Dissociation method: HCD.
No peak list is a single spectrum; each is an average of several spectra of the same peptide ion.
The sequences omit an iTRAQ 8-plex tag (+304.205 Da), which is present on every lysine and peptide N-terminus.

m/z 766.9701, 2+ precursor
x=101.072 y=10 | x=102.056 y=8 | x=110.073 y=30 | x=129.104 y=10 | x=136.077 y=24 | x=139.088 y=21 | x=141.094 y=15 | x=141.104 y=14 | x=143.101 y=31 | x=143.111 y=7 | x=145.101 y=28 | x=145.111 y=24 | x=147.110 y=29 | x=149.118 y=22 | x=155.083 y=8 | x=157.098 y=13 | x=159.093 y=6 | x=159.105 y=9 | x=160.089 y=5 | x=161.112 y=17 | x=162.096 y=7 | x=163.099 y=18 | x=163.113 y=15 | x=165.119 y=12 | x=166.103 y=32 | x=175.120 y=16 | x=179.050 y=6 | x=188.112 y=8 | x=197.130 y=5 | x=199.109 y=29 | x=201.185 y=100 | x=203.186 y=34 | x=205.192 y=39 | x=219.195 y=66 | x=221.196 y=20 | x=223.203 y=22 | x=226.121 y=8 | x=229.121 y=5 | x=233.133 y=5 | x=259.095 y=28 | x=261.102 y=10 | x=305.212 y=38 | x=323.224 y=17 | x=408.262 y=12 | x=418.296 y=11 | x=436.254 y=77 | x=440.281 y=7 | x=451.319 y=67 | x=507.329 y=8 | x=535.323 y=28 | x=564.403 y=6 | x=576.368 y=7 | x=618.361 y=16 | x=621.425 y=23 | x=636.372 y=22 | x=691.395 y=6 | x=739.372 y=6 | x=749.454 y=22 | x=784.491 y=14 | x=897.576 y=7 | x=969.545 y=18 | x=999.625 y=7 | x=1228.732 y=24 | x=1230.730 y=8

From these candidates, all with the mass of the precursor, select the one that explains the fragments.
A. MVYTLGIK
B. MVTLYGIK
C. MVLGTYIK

The answer is MVTLYGIK, option B. Matches (b and y ions) = 7 for A, 10 for B and 5 for C.

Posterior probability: 99%
Peak labels: 136.077 is immonium Y, 305.212 is cleaved tag, 408.262 is a1, 436.254 is b1, 451.319 is y1, 507.329 is a2, 535.323 is b2, 564.403 is y2, 618.361 is b3-H2O, 621.425 is y3, 636.372 is b3, 749.454 is b4, 784.491 is y4, 897.576 is y5, 969.545 is b6